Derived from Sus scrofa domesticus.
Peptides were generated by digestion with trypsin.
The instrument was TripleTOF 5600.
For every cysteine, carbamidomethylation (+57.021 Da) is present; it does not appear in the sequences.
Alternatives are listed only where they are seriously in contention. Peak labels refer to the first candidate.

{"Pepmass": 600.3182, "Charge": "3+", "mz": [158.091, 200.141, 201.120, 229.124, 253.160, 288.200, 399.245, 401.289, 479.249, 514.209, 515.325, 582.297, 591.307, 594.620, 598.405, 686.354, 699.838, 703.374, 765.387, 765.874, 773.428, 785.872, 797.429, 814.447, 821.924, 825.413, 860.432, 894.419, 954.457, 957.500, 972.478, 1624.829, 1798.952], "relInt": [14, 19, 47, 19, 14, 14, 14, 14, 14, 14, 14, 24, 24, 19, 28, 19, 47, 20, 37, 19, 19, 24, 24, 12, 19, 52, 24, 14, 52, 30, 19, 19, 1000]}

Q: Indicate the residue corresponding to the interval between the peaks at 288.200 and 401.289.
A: Gap of 113.089 observed, consistent with residue mass 113.084 for leucine or isoleucine (L/I).

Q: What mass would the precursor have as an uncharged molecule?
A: 1797.933 Da, i.e. (m/z − 1.00728) × 3.

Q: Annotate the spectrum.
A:
| m/z | ion |
|---|---|
| 288.20 | y2 +LR |
| 401.29 | y3 +I |
| 773.43 | y6 +NEE |
| 860.43 | y7 +S |
| 957.50 | y8 +P |
| 479.25 | y8^2 |
| 765.39 | y13^2 |
| 686.35 | b6 |
| 699.84 | b12^2 |
| 1624.83 | b14 +IL |
| 158.09 | y1-NH3 |
| 825.41 | b7-NH3 |
| 1798.95 | parent |

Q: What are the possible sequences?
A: IRETGERPSNEEILR [confident, 99%]

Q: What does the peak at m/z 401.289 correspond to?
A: m/z 401.289 corresponds to y3, i.e. the last 3 residues (ILR), charge 1+.

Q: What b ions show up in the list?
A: b6, b12 and b14.